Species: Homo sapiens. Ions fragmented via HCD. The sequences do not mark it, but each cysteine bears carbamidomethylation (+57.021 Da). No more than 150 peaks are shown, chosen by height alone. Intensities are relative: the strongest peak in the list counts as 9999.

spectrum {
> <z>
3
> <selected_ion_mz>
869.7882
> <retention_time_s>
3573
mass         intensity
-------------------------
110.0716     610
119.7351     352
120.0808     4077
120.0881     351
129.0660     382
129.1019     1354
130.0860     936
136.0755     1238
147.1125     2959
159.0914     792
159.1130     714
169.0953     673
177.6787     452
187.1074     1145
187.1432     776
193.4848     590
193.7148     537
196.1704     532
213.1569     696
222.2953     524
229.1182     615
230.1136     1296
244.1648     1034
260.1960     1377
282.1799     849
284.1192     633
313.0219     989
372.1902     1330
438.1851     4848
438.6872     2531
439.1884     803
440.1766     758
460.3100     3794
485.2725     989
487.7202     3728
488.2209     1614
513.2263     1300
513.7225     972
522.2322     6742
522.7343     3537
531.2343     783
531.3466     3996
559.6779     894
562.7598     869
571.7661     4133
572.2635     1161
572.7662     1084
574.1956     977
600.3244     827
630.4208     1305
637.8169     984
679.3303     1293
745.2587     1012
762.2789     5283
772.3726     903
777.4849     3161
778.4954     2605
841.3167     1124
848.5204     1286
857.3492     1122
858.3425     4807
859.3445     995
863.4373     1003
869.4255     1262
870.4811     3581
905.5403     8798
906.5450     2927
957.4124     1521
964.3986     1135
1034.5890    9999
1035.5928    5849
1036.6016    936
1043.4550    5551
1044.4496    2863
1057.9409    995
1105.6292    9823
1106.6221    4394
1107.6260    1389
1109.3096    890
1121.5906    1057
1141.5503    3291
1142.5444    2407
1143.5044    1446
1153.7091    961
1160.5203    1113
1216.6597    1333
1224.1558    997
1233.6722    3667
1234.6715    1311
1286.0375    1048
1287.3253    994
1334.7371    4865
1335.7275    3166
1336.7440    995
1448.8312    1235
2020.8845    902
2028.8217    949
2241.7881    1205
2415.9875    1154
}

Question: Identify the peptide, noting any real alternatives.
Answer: {"QNM[Oxidation]NSGNLVSVLTQAEGAFVASLIK": 0.99}

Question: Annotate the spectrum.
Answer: 120.08 = imm. F, 129.07 = internal-GA, 129.10 = y1-H2O, 130.09 = y1-NH3, 147.11 = y1, 159.11 = internal-VS-CO, 169.10 = internal-VS-H2O, 187.11 = internal-VS, 187.14 = y3++, 213.16 = internal-LV, 230.11 = internal-TQ, 260.20 = y2, 460.31 = y4, 531.35 = y5, 574.20 = b5-NH3, 630.42 = y6, 745.26 = b7-NH3, 762.28 = b7, 777.48 = y7, 778.50 = y7 isotope, 848.52 = y8, 857.35 = b8-H2O, 858.34 = b8-NH3, 859.34 = b8-NH3 isotope, 905.54 = y9, 906.55 = y9 isotope, 957.41 = b9-NH3, 1034.59 = y10, 1035.59 = y10 isotope, 1036.60 = y10 2nd isotope, 1043.46 = b10-H2O, 1044.45 = b10-H2O isotope, 1105.63 = y11, 1143.50 = b11-NH3, 1160.52 = b11, 1216.66 = y12-NH3, 1233.67 = y12, 1234.67 = y12 isotope, 1334.74 = y13

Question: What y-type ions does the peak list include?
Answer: y1, y2, y3, y4, y5, y6, y7, y8, y9, y10, y11, y12 and y13.

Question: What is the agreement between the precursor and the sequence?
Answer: Taking 869.7864 as the calculated m/z, the error equals +2.1 ppm.

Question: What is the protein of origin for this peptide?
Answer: Lithostathine-1-alpha (REG1A, P05451), residues 65 to 89 (not unique: other genes encoding it, 1).